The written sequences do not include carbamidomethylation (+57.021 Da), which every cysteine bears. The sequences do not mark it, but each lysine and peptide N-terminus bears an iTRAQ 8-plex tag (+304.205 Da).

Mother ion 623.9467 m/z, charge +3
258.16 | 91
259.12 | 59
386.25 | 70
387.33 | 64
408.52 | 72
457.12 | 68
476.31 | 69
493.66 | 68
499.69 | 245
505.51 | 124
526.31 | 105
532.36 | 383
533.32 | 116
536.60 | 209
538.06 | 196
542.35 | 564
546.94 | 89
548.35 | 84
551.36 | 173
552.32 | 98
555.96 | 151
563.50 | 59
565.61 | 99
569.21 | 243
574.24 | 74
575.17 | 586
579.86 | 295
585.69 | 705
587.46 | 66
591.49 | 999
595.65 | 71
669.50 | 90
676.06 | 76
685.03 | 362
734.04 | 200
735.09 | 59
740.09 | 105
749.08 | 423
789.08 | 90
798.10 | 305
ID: SRTPSAS(ph)HEEQQE
Confidence in the match: weak
Alternative assignments: SRTPS(ph)ASHEEQQE [weak]; SRT(ph)PSASHEEQQE [very weak]
Neutral mass: 1868.818 Da
Peak annotations, taking the likeliest candidate: 386.25 is y3-18; 457.12 is b10-98^3; 493.66 is y12^3; 532.36 is b11^3; 536.60 is b7^2; 542.35 is b12-98^3; 548.35 is b2; 555.96 is b8-98^2; 575.17 is b12^3; 591.49 is precursor-98^3; 669.50 is b9^2; 685.03 is b10-98^2; 734.04 is b10^2; 740.09 is y12^2; 749.08 is b11-98^2; 789.08 is b11-18^2; 798.10 is b11^2

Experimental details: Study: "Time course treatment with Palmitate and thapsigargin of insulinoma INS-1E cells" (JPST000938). Organism(s): Rattus rattus. Experimental condition: material: INS-1E insulinoma cells; strain: INS-1E. Protease used: trypsin. MS/MS on LTQ Orbitrap Velos, fragmentation by CID. MS2 resolution: low (0.5 m/z tolerance).